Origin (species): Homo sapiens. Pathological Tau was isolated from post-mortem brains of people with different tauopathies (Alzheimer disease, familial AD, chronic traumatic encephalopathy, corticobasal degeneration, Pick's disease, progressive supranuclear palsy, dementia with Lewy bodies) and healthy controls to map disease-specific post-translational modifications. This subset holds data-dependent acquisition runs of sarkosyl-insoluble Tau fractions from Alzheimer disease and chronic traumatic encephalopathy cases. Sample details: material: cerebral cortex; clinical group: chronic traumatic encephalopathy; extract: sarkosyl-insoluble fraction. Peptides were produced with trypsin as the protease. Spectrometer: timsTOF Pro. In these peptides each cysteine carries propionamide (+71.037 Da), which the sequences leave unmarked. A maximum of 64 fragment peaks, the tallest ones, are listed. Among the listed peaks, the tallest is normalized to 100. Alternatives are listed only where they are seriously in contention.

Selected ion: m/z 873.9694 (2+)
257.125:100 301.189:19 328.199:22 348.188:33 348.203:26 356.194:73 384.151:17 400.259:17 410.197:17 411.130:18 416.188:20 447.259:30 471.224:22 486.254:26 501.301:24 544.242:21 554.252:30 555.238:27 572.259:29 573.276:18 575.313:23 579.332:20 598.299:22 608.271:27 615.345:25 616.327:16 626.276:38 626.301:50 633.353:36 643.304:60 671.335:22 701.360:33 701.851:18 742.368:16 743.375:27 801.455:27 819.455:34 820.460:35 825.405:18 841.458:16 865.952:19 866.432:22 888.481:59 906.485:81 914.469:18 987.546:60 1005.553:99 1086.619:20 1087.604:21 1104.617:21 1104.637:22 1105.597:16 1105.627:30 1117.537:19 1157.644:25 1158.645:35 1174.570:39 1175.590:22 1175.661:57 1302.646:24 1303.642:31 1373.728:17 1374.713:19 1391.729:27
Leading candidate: ANAVSEAVVSSVNTVATK
Probability: 0.90
Modifications: none
Formula: C73H127N21O28
Monoisotopic mass: 1745.9159 Da
Backbone bonds with an ion: 8 of 17
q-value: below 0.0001
Protein: Gamma-synuclein (SNCG, O76070)
Location: 63-80
Protein's organism: Homo sapiens
Measured neutral mass: 1745.924 Da
Order taken from the database: A1-A3, S5-E6, S11-V12, N13-K18
Annotation: 633.35 y6, 819.46 y8 +SV, 906.49 y9 +S, 1005.55 y10 +V, 1104.62 y11 +V, 1175.66 y12 +A, 1391.73 y14 +SE, 257.13 b3 +ANA, 356.19 b4 +V, 572.26 b6 +SE, 643.30 b7 +A, 742.37 b8 +V, 301.19 y3-H2O, 400.26 y4-H2O, 501.30 y5-H2O, 615.35 y6-H2O, 616.33 y6-NH3, 801.46 y8-H2O, 888.48 y9-H2O, 987.55 y10-H2O, 1086.62 y11-H2O, 1087.60 y11-NH3, 1157.64 y12-H2O, 1158.65 y12-NH3, 579.33 y12-H2O++, 1373.73 y14-H2O, 1374.71 y14-NH3, 554.25 b6-H2O, 555.24 b6-NH3, 626.28 b7-NH3, 328.20 a4, 820.46 y8 M+1